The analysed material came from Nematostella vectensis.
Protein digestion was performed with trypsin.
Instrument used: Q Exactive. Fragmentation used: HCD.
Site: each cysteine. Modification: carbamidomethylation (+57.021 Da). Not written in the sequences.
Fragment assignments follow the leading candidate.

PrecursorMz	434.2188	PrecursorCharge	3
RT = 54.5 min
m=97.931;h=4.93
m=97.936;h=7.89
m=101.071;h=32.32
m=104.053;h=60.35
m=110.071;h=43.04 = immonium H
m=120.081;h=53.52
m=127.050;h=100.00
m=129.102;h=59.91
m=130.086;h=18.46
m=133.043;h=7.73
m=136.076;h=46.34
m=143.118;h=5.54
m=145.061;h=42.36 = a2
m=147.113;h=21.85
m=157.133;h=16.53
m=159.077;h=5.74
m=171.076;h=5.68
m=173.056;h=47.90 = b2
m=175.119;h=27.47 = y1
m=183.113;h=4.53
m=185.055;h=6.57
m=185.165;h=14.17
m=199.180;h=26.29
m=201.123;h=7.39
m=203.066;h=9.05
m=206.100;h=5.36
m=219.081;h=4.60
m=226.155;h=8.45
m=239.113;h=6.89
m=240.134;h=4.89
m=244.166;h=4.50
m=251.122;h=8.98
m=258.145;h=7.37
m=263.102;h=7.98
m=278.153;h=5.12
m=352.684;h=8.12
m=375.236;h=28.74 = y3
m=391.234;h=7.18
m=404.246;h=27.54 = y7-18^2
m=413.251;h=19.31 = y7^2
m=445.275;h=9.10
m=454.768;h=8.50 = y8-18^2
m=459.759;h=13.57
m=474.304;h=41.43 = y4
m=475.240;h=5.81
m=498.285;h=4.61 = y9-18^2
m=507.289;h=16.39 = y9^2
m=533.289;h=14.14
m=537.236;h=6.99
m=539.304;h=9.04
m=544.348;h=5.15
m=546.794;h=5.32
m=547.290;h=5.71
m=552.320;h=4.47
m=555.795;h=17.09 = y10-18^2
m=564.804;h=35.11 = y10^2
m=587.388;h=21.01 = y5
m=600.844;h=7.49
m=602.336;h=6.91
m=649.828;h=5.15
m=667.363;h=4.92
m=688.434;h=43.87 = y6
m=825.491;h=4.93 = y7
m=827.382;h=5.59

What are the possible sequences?
GDDSTHTIVSLR
Reliability: 90%

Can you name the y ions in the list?
y1, y3, y4, y5, y6, y7, y9 and y10.

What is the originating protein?
Nucleophosmin (NEMVEDRAFT_v1g241784, A7RZK8), residues 67 to 78.

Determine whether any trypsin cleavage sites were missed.
Zero.